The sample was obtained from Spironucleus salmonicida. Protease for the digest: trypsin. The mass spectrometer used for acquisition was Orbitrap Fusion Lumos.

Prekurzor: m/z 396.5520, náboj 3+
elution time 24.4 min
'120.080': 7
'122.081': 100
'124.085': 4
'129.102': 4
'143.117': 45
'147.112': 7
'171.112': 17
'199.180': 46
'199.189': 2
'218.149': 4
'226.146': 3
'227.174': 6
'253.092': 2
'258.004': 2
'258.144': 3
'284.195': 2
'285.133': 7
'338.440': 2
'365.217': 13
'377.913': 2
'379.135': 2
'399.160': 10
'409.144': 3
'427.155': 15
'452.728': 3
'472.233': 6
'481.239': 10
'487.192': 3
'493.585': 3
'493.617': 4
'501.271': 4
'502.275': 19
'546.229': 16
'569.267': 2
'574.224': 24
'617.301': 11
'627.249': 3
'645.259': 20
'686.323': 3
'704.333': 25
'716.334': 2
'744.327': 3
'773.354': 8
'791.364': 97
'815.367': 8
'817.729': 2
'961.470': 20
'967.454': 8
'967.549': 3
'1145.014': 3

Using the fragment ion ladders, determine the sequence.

With m/z 396.5520 and charge 3+, the precursor has a neutral mass of 1186.634 Da.

y series | from C-terminus | start H2O + H+ (19.018):
y1 147.112: +128.094 = K
y2 218.149: +71.037 = A
y3 365.217: +147.068 = F
y4 502.275: +137.058 = H
y5 617.301: +115.026 = D
y6 704.333: +87.032 = S
y7 791.364: +87.031 = S
y9 961.470: +170.106 = perhaps A + V, or G + L/I (order unknown)
Subtracting the last y ion from MH+: 226.17 = a gap consistent with L/I + L/I

b series from the N-terminal end, starting value H+ (1.007):
b2 227.174: +226.167 = a gap consistent with L/I + L/I
b3 284.195: +57.021 = G

Between the cleavages of b 284.195 and y 791.364, by the precursor mass: 113.09 = L/I

What the steps support is (226.167 Da)GLSSDHFAK; they leave the rest open. Each L may be isoleucine.

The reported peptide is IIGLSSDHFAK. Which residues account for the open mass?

226.167 Da is II, whose residues add up to 226.168.
Total: 1186.635 Da calculated, 1186.634 Da from the precursor.

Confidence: 99%
Explained peaks:
  120.08 Imm-F
  129.10 y1-H2O
  143.12 internal IG-CO
  147.11 y1
  171.11 internal IG
  199.18 a2
  218.15 y2
  227.17 b2
  253.09 internal DH
  258.14 internal GLS
  284.20 b3
  285.13 internal HF
  365.22 y3
  427.16 internal SSDH
  452.73 y8²⁺
  472.23 y9-H2O²⁺
  481.24 y9²⁺
  487.19 internal SDHF
  502.28 y4
  617.30 y5
  686.32 y6-H2O
  704.33 y6
  773.35 y7-H2O
  791.36 y7
  961.47 y9